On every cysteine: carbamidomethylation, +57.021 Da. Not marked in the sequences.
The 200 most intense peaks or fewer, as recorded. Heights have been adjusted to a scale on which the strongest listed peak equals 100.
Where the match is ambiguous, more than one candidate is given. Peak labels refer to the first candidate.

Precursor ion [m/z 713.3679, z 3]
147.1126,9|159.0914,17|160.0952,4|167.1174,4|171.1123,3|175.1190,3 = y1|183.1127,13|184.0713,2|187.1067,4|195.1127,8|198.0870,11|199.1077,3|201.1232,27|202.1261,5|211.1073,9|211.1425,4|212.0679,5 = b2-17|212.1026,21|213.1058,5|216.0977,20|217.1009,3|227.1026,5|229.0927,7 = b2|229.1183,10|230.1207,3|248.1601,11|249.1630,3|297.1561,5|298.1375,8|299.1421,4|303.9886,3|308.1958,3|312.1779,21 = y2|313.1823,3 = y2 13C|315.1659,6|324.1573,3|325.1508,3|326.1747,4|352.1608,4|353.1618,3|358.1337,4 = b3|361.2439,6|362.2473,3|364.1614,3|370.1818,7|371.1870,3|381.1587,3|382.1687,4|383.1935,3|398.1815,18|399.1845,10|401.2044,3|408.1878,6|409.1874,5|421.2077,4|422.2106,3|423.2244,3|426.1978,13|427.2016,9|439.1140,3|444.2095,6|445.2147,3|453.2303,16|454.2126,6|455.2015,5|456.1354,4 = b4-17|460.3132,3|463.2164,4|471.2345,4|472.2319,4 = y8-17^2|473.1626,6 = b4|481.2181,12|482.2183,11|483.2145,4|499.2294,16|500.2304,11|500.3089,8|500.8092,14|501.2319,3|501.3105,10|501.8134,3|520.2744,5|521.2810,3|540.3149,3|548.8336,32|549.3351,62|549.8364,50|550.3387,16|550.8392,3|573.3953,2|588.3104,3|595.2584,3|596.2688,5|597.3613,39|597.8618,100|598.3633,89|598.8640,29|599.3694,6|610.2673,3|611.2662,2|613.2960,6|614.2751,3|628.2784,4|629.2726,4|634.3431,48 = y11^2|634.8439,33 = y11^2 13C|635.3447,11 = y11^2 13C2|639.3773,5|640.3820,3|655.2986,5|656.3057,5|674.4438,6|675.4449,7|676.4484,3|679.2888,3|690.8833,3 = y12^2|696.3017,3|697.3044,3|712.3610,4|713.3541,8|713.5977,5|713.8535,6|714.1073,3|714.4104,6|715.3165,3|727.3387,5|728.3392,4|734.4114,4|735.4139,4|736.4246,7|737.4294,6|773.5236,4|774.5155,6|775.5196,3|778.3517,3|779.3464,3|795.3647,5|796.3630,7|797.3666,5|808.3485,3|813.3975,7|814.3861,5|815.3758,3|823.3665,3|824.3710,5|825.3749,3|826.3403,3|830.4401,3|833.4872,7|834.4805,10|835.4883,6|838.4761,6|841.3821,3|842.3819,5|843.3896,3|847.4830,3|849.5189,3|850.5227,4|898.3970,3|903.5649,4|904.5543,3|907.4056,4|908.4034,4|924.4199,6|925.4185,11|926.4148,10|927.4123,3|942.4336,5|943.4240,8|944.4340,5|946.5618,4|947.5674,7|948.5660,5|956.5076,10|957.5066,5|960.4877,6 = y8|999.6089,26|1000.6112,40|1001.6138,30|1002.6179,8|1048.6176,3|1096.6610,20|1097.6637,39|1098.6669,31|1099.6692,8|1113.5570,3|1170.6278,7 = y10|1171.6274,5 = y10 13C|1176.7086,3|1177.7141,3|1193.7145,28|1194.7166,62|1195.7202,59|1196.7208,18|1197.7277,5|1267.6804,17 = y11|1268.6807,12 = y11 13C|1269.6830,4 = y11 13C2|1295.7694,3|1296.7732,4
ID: NNEDVSVIPPLFTVSVDHR
Confidence: 0.90
PTMs: none
Molecular formula: C94H148N26O31
Share of listed intensity explained: 11%
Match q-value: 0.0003
Protein's organism: Bos taurus

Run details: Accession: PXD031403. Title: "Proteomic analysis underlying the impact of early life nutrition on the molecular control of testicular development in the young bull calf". The biological source of the sample is Bos taurus. The sample: material: testes parenchyma. Digestion enzyme: trypsin. Peptides were fragmented with HCD and the spectra were recorded on Q Exactive.